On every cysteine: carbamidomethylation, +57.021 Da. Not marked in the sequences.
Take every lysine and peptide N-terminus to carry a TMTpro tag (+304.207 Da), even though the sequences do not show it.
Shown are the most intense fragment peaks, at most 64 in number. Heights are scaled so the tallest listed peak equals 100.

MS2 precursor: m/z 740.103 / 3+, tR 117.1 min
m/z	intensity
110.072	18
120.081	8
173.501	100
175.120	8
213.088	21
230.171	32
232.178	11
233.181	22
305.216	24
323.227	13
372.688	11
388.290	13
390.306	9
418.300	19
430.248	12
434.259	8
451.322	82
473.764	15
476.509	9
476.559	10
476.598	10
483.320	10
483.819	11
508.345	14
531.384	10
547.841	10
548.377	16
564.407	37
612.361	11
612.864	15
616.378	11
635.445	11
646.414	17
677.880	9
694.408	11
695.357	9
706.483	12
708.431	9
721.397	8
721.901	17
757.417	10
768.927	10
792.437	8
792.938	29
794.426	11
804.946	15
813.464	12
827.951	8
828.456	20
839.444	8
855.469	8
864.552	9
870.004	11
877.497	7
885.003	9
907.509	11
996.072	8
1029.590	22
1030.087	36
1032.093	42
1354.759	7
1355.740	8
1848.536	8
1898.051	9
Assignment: LKDEEMSAAAIK, near certain, 99%
Modified residues: only the fixed ones
Calculated monoisotopic mass: 2217.2860 Da
Matched intensity: 29%
Cleavages seen: 10 of 11
Protein match: Rho-associated protein kinase 2 (Rock2, P70336)
Location: 1006-1017
Precursor neutral mass: 2217.287 Da
Stretches of unproven order: K2-D3
Marked peaks: y1 at 451.322 | y2 at 564.407 | y3 at 635.445 | y4 at 706.483 | y6 at 864.552 | b1 at 418.300 | b3^2 at 483.320 | b4^2 at 547.841 | b5^2 at 612.361 | b6 at 1354.759 | b6^2 at 677.880 | b7^2 at 721.397 | b9^2 at 792.437 | b10^2 at 827.951 | a1 at 390.306 | cleaved tag at 305.216 | b3^2+i at 483.819 | b5^2+i at 612.864

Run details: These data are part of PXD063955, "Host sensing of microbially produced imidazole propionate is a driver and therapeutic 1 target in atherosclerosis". Organism of origin: Mus musculus. For digestion, trypsin was used. Spectra were recorded on Orbitrap Fusion using HCD fragmentation.